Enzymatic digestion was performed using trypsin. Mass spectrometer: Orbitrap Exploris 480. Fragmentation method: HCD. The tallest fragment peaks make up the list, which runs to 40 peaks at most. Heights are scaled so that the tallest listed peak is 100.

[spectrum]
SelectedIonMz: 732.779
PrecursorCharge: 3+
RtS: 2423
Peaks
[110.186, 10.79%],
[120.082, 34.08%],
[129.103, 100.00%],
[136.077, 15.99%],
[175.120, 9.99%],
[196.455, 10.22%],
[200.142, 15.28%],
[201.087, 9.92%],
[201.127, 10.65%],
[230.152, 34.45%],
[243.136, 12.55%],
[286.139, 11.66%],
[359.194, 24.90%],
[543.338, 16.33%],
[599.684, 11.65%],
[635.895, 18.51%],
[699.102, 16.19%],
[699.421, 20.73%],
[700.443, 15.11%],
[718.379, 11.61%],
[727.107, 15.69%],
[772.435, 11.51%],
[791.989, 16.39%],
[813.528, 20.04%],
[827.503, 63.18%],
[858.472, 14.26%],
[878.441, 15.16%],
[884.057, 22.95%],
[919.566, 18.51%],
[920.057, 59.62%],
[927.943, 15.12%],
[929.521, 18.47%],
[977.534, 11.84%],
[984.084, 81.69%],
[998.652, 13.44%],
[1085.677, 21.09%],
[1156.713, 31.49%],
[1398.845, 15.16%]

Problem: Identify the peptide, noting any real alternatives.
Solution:
* TKEALAALELASGKLELVLAR: 99%

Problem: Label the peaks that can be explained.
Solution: 175.120 (y1), 700.443 (y6), 813.528 (y7), 998.652 (y9), 1085.677 (y10), 543.338 (y10++), 1156.713 (y11), 1398.845 (y13), 791.989 (y15++), 827.503 (y16++), 884.057 (y17++), 919.566 (y18++), 984.084 (y19++), 230.152 (b2), 359.194 (b3), 727.107 (p-NH3+++), 201.087 (int. EA), 243.136 (int. LE)